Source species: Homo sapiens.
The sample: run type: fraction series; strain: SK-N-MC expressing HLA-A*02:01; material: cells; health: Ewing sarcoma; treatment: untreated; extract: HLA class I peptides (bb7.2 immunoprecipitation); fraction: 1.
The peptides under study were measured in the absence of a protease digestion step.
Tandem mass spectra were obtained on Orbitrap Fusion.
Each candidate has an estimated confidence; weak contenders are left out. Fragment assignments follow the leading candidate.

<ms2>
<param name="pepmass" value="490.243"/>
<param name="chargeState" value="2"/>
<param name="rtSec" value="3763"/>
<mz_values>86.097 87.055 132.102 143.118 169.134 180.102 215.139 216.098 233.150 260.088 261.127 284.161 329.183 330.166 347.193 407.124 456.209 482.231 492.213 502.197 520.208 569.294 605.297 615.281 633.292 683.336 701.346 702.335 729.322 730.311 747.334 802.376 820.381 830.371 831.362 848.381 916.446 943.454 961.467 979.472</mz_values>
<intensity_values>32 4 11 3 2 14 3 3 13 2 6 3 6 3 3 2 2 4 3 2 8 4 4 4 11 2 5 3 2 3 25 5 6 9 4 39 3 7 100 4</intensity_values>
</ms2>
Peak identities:
132.10: y1+
233.15: y2+
347.19: y3+
261.13: b2+
520.21: b5+
633.29: b6+
747.33: b7+
848.38: b8+
215.14: y2-H2O+
329.18: y3-H2O+
330.17: y3-NH3+
701.35: y7-H2O+
702.34: y7-NH3+
284.16: b3-CH4SO+
456.21: b5-CH4SO+
502.20: b5-H2O+
569.29: b6-CH4SO+
615.28: b6-H2O+
683.34: b7-CH4SO+
729.32: b7-H2O+
730.31: b7-NH3+
830.37: b8-H2O+
831.36: b8-NH3+
492.21: a5+
605.30: a6+
979.47: precursor+
216.10: int. NT
260.09: int. SDG
407.12: int. M(+15.99)SDG
86.10: immonium L/I
87.06: immonium N
Call: LM(+15.99)SDGLNTL
Confidence: confident, 99%
Next best: nothing close
Molecular formula: C40H70N10O16S
Share of listed intensity explained: 61%
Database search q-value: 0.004
Source protein: Replication protein A 70 kDa DNA-binding subunit (RPA1, P27694)
Protein's organism: Homo sapiens
Precursor neutral mass: 978.471 Da